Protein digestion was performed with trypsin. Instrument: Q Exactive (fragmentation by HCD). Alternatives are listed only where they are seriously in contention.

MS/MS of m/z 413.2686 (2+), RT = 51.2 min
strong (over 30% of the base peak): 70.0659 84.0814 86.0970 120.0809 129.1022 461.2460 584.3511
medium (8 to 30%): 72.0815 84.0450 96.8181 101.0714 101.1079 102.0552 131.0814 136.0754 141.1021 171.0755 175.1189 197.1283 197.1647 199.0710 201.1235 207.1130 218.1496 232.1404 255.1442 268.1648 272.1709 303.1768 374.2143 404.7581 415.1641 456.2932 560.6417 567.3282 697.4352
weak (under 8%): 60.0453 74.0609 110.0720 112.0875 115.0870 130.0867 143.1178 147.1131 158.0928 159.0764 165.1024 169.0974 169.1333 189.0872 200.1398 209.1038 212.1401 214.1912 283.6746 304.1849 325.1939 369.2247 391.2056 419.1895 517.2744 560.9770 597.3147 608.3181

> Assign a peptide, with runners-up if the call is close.
KIQALPR
Reliability: confident

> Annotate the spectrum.
* 70.0659 = imm(P)
* 84.0450 = imm(Q-NH3)
* 84.0814 = imm(K-NH3)
* 86.0970 = imm(L/I)
* 101.0714 = imm(Q)
* 101.1079 = a1
* 112.0875 = imm(R-NH3)
* 158.0928 = y1-NH3
* 175.1189 = y1
* 212.1401 = b4-H2O^2+
* 214.1912 = a2
* 255.1442 = y2-NH3
* 272.1709 = y2
* 404.7581 = p-NH3^2+
* 456.2932 = y4
* 567.3282 = y5-NH3
* 584.3511 = y5
* 697.4352 = y6

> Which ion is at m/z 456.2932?
The ion y4 accounts for m/z 456.2932: the last 4 residues (ALPR), charge 1+.